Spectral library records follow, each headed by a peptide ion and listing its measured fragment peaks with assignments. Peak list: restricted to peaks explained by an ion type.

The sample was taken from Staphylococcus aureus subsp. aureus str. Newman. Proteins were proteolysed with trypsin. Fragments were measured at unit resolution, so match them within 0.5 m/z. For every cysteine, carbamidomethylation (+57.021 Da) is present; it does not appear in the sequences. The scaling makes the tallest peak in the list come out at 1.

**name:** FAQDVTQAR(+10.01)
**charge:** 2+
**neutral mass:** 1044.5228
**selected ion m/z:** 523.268
#m/z	RelativeIntensity	Ion
191.16	0.11	a2
219.13	0.13	b2
256.15	0.18	y2
347.12	0.16	b3
384.20	0.24	y3
405.24	0.53	y7-18(2+)
414.20	0.84	y7(2+)
449.73	0.12	y8(2+)
462.20	0.18	b4
485.29	1.00	y4
513.99	0.48	precursor-18(2+)
561.36	0.35	b5
584.40	0.28	y5
662.37	0.08	b6
681.31	0.04	y6-18
699.40	0.84	y6
790.42	0.11	b7
827.47	0.44	y7
828.40	0.02	y7 iso1
843.44	0.02	b8-18
861.39	0.05	b8
898.51	0.07	y8
END
Assignment confidence: firm

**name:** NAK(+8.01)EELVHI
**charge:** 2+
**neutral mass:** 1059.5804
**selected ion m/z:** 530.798
#m/z	RelativeIntensity	Ion
158.07	0.02	a2
186.08	0.03	b2
269.12	0.22	y2
368.20	0.06	y3
438.19	0.33	y7(2+)
451.21	0.19	b4
465.27	1.00	b8(2+)
474.10	0.47	y8(2+)
521.57	0.63	precursor-18(2+)
580.23	0.07	b5
610.40	0.08	y5
676.43	0.03	b6-17
693.45	0.06	b6
721.46	0.08	y6-18
739.40	0.31	y6
740.46	0.11	y6 iso1
792.44	0.70	b7
793.44	0.16	b7 iso1
857.52	0.05	y7-18
875.53	0.10	y7
946.50	0.01	y8
END
Assignment confidence: firm